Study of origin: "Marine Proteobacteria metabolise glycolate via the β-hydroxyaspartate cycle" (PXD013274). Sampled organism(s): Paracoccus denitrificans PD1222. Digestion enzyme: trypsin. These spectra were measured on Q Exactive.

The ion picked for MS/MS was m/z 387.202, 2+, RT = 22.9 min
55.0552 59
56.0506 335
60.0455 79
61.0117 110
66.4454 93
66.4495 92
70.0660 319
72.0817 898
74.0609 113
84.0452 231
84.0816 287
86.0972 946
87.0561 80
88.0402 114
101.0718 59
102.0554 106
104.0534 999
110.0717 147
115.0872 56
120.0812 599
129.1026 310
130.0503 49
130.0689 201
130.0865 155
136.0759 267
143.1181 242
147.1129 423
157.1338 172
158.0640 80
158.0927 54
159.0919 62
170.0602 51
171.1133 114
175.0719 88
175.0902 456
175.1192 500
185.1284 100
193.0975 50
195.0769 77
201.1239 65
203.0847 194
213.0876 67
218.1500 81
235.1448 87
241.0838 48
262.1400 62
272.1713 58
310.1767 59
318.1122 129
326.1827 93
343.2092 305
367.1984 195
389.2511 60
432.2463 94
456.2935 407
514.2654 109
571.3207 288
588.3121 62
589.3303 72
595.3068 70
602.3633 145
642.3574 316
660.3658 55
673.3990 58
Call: MADLPAR
P(correct): 99%
Runners-up: none
Monoisotopic mass: 772.3902 Da
Share of listed intensity explained: 41%
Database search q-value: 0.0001
Source protein: Fmu (Sun) domain protein (Pden_0594, A1AZL2)
Protein positions: 252-258
Organism: Paracoccus denitrificans
Observed mass: 772.389 Da
Order not shown by the fragments: P5-A6
Explained peaks: {"175.12": "y1 +R", "343.21": "y3 +PA", "456.29": "y4 +L", "571.32": "y5 +D", "642.36": "y6 +A", "203.08": "b2 +MA", "318.11": "b3 +D", "158.09": "y1-NH3", "326.18": "y3-NH3", "175.09": "a2", "70.07": "imm P", "86.10": "imm L/I", "88.04": "imm D", "104.05": "imm M"}